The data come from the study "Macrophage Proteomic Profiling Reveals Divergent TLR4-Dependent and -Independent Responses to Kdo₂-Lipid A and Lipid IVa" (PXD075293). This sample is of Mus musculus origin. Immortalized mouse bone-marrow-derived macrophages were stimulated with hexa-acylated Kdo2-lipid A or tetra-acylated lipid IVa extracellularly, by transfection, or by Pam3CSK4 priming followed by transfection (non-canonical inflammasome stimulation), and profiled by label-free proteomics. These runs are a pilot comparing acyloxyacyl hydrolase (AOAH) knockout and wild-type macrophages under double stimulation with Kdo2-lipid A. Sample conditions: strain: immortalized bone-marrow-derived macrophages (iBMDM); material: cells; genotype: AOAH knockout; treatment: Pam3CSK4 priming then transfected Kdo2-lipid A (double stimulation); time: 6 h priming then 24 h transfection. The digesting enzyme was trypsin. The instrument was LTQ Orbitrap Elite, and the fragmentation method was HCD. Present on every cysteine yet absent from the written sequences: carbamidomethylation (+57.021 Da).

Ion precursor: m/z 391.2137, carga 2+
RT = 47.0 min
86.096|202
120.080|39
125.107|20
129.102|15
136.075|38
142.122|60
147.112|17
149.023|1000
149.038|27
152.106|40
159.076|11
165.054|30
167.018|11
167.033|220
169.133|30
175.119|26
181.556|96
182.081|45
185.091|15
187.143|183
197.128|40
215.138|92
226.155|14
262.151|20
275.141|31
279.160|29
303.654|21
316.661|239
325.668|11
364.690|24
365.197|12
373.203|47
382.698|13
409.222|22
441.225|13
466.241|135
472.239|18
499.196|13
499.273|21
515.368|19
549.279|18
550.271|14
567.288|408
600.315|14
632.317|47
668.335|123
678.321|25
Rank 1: LTTGFSR
Chance of being right: 99%
Error: -0.2 ppm | Share of listed intensity explained: 39% | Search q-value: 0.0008 | Protein match: Coronin-1A (Coro1a, O89053) | Protein positions: 235-241 | Peptide ends: one end was not made by the enzyme
Peak assignments: 86.10 imm(L/I) | 120.08 imm(F) | 175.12 y1+ | 187.14 a2+ | 197.13 b2-H2O+ | 215.14 b2+ | 262.15 y2+ | 275.14 y5-H2O++ | 325.67 y6-H2O++ | 373.20 b4+ | 382.70 precursor-NH3++ | 409.22 y3+ | 466.24 y4+ | 549.28 y5-H2O+ | 567.29 y5+ | 668.34 y6+